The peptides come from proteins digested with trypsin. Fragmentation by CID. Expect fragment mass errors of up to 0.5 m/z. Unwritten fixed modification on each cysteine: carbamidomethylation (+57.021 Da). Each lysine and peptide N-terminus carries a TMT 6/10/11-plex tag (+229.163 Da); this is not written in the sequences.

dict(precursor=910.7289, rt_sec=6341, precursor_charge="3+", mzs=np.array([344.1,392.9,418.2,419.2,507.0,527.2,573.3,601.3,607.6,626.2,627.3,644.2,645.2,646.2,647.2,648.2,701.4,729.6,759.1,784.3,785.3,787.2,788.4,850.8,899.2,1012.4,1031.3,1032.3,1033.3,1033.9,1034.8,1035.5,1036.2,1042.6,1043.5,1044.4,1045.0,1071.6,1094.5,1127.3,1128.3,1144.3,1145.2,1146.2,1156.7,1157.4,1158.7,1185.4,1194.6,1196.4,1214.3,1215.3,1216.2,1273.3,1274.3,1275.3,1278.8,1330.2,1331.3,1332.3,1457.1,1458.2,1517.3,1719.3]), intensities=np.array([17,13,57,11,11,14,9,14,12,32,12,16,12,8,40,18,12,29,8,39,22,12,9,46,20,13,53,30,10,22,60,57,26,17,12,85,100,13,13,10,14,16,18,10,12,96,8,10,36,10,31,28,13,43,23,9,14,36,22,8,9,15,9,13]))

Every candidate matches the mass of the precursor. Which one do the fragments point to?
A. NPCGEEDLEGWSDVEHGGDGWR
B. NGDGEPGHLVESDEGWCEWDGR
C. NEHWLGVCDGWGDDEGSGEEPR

A
The number of matched b and y ions is 23 for A, 5 for B and 2 for C.

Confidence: near certain
Fragment annotation:
| m/z | ion |
|---|---|
| 1157.4 | b19++ |
| 418.2 | y3+ |
| 1031.3 | b7+ |
| 850.8 | y15++ or b13-H2O++ |
| 1273.3 | b9+ |
| 647.2 | y6+ |
| 784.3 | y7+ |
| 1214.3 | y11+ |
| 1032.3 | b7+ isotope |
| 729.6 | y13++ |
| 1215.3 | y11+ isotope |
| 1274.3 | b9+ isotope |
| 785.3 | y7+ isotope |
| 648.2 | y6+ isotope |
| 1145.2 | y20++ |
| 1042.6 | b16++ |
| 344.1 | b1+ |
| 1144.3 | b8+ |
| 1278.8 | b21++ |
| 601.3 | b3+ |
| 1012.4 | y9+ |
| 607.6 | y11++ |
| 787.2 | b5+ |
| 419.2 | y3+ isotope |
| 1127.3 | y10+ |
| 573.3 | a3+ or y5-NH3+ |
| 759.1 | b11++ or a5+ |